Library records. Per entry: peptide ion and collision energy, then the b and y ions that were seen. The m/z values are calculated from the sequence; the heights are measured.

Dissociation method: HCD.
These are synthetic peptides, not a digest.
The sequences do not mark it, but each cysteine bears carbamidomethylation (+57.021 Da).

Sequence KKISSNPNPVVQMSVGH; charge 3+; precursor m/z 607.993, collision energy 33
* 129.102	420 [b2 2+]
* 156.077	999 [y1]
* 213.098	500 [y2]
* 257.197	60 [b2]
* 312.167	160 [y3]
* 329.698	20 [b6 2+]
* 370.281	70 [b3]
* 378.224	80 [b7 2+]
* 379.187	10 [y7 2+]
* 399.199	270 [y4]
* 428.721	10 [y8 2+]
* 435.246	230 [b8 2+]
* 457.313	20 [b4]
* 477.247	190 [y9 2+]
* 483.772	120 [b9 2+]
* 530.239	260 [y5]
* 533.306	50 [b10 2+]
* 544.345	40 [b5]
* 658.298	90 [y6]
* 658.388	320 [b6]
* 755.441	50 [b7]
* 757.366	410 [y7]
* 783.391	30 [y15 2+]
* 856.435	70 [y8]
* 869.484	230 [b8]
* 953.487	250 [y9]
* 1065.605	20 [b10]
* 1164.674	10 [b11]

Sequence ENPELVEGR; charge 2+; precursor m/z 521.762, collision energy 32
* 175.119	30 [y1]
* 232.140	170 [y2]
* 244.093	120 [b2]
* 361.183	230 [y3]
* 400.219	999 [y7 2+]
* 460.251	400 [y4]
* 573.336	500 [y5]
* 702.378	240 [y6]
* 799.431	689 [y7]

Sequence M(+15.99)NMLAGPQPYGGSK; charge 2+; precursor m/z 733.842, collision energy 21
* 147.113	30 [y1]
* 234.145	10 [y2]
* 262.086	270 [b2]
* 291.166	30 [y3]
* 348.188	110 [y4]
* 393.126	480 [b3]
* 506.210	410 [b4]
* 577.247	410 [b5]
* 603.303	30 [y12 2+]
* 608.304	340 [y6]
* 634.269	110 [b6]
* 736.362	40 [y7]
* 833.415	280 [y8]
* 859.380	140 [b8]
* 890.437	999 [y9]
* 961.474	819 [y10]
* 1074.558	390 [y11]
* 1119.496	50 [b10]
* 1176.518	20 [b11]
* 1205.598	110 [y12]
* 1319.641	30 [y13]

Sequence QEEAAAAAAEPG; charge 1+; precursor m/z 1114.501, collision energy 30
* 173.092	180 [y2]
* 258.108	400 [b2]
* 387.151	460 [b3]
* 458.188	460 [b4]
* 529.225	639 [b5]
* 600.262	739 [b6]
* 671.299	999 [b7]
* 742.337	909 [b8]
* 813.374	470 [b9]
* 942.416	180 [b10]

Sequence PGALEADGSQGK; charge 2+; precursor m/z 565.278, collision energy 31
* 147.113	190 [y1]
* 155.081	440 [b2]
* 204.134	200 [y2]
* 226.119	999 [b3]
* 332.193	80 [y3]
* 339.203	310 [b4]
* 419.225	80 [y4]
* 452.722	30 [y9 2+]
* 468.245	230 [b5]
* 476.246	420 [y5]
* 539.282	90 [b6]
* 591.273	260 [y6]
* 654.309	150 [b7]
* 662.310	669 [y7]
* 711.331	20 [b8]
* 791.353	809 [y8]
* 798.363	20 [b9]
* 904.437	420 [y9]
* 926.421	40 [b10]
* 975.474	260 [y10]
* 1032.496	589 [y11]

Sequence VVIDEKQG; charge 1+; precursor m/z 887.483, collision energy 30
* 199.144	779 [b2]
* 332.193	899 [y3]
* 427.255	669 [b4]
* 461.235	380 [y4]
* 556.298	569 [b5]
* 684.393	300 [b6]
* 689.346	280 [y6]
* 812.451	999 [b7]

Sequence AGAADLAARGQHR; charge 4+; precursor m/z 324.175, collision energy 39
* 129.066	689 [b2]
* 175.119	999 [y1]
* 200.103	260 [b3]
* 271.140	40 [b4]
* 312.178	120 [y2]
* 327.183	30 [y5 2+]
* 362.702	210 [y6 2+]
* 386.167	30 [b5]
* 398.220	430 [y7 2+]
* 440.236	50 [y3]
* 454.762	410 [y8 2+]
* 497.258	410 [y4]
* 512.276	180 [y9 2+]
* 547.794	100 [y10 2+]

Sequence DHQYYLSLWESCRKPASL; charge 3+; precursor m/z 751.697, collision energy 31
* 110.071	60 [imm H]
* 132.102	30 [y1]
* 219.134	50 [y2]
* 253.093	999 [b2]
* 381.152	360 [b3]
* 387.224	140 [y4]
* 459.745	60 [y8 2+]
* 515.319	30 [y5]
* 524.266	40 [y9 2+]
* 544.215	120 [b4]
* 617.306	100 [y10 2+]
* 671.420	20 [y6]
* 673.848	40 [y11 2+]
* 707.278	100 [b5]
* 717.364	120 [y12 2+]
* 773.906	80 [y13 2+]
* 820.362	60 [b6]
* 831.451	40 [y7]
* 855.438	160 [y14 2+]
* 907.394	60 [b7]
* 918.483	170 [y8]
* 933.933	20 [b14 2+]
* 936.969	250 [y15 2+]
* 1000.999	230 [y16 2+]
* 1020.479	30 [b8]
* 1047.525	190 [y9]
* 1233.604	110 [y10]
* 1346.688	30 [y11]
* 1433.721	30 [y12]